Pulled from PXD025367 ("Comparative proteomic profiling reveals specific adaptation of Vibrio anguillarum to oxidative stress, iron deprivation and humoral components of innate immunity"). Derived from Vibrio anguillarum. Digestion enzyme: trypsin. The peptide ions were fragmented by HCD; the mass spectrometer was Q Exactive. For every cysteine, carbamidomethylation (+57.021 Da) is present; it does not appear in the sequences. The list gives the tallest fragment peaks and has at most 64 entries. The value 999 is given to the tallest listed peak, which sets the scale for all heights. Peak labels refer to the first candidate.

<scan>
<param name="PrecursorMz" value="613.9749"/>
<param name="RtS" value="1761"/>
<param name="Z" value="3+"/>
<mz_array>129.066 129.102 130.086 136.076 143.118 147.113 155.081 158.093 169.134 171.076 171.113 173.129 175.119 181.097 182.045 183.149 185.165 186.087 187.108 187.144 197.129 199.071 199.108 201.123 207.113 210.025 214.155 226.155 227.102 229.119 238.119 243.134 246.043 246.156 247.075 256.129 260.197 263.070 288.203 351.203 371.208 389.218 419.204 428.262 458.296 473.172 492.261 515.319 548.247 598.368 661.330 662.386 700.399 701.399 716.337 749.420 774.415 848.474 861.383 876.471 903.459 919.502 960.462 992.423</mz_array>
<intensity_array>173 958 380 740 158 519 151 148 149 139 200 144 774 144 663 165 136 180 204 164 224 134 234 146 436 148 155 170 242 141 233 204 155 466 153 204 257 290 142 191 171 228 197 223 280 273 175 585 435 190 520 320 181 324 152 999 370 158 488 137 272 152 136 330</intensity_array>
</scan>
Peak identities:
147.113	y1
260.197	y2
458.296	y4
515.319	y5
662.386	y6
749.420	y7
226.155	b2
389.218	b3
861.383	b7
992.423	b8
129.102	y1-H2O
130.086	y1-NH3
371.208	b3-H2O
238.119	int. GPT-H2O
256.129	int. GPT
473.172	int. PEMD
136.076	immonium Y
Best candidate: KPYPEMDMVSFGPTIK (confidence 99%)
Cleavages seen: 10 of 15
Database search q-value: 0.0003
Precursor neutral mass: 1838.903 Da
Order not fixed by the main ion series: K1-P2, P4-D7, P13-T14